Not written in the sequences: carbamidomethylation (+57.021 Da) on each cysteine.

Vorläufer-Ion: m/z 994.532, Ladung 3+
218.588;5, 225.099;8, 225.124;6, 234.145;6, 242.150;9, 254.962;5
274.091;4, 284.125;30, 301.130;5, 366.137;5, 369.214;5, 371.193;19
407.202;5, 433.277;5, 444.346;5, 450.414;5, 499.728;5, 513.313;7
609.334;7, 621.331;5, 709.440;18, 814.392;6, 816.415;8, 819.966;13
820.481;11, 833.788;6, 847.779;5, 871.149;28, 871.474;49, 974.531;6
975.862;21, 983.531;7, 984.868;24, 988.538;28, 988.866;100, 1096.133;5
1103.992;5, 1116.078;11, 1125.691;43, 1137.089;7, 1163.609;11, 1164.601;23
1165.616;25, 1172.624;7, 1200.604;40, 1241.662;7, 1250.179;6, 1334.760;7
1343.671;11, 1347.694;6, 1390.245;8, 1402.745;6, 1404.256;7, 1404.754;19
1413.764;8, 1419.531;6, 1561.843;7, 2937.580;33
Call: LQELHLSSNGLESLSPEFLRPVPQLR + a sodium ion in place of a proton (+21.982 Da) (site open) (low)
Neutral mass: 2980.574 Da
Fragment annotation: 225.124 b2-NH3; 242.150 b2; 371.193 b3; 433.277 y7++; 513.313 y4; 621.331 b5; 709.440 y6; 819.966 y14++; 988.538 parent-H2O+++; 988.866 parent-NH3+++; 1116.078 y20-NH3++; 1125.691 y9; 1137.089 b20++; 1172.624 y21-NH3++; 1334.760 y11-NH3; 1343.671 b12; 1347.694 b24++; 1404.256 b25++; 1404.754 b25++ iso1

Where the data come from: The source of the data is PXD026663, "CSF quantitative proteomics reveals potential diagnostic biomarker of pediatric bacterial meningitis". Sample: Homo sapiens. The sample: material: cerebrospinal fluid. Digestion enzyme: trypsin. The data come from Q Exactive. Peaks come from MaxQuant's processed lists, in which most multiply charged fragments are given as 1+.